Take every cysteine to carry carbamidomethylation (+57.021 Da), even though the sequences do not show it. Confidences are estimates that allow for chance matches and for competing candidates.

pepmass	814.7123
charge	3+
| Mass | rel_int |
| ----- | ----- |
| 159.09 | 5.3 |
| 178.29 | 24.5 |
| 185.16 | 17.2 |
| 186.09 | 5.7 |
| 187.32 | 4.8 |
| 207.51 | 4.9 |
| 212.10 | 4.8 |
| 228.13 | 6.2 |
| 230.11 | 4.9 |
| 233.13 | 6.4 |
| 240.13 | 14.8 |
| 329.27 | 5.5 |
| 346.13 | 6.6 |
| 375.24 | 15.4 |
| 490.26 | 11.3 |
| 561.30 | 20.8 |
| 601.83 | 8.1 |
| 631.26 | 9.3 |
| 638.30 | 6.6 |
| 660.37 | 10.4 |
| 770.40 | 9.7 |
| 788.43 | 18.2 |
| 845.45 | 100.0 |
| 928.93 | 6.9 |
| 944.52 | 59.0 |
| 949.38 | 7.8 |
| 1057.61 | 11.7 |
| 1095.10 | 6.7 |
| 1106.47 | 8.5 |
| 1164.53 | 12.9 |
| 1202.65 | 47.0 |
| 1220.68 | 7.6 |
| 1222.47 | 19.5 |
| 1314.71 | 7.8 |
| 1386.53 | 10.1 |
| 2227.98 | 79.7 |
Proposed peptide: QSSGDGVSCAASDYLVGQVADSLR (prob. 0.90)
PTMs: only the fixed ones
Chemical formula: C99H160N30O40S
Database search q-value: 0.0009
Observed mass: 2441.115 Da
Assignments: int GQ 186.09, int AAS-H2O 212.10, int QV 228.13, int AAS 230.11, y3 375.24, y4 490.26, y5 561.30, y11-H2O^2+ 601.83, b7 631.26, y6 660.37, y7 788.43, y8 845.45, y9 944.52, b10 949.38, y10 1057.61, y11-H2O 1202.65, y11 1220.68, b13 1222.47

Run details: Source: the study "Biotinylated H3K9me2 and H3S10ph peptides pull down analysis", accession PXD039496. Organism(s): Mus musculus. Experimental condition: strain: EGFP-SSC cell line; material: spermatogonial stem cell lysate; treatment: H3K9me2 peptide bait; time: 48 h differentiation co-culture; extract: biotin-streptavidin peptide pull-down, on-bead digest. Proteolysis: trypsin. The instrument used was Orbitrap Fusion Lumos. Multiply charged fragments may be listed at their singly charged m/z, since the data were charge-deconvoluted.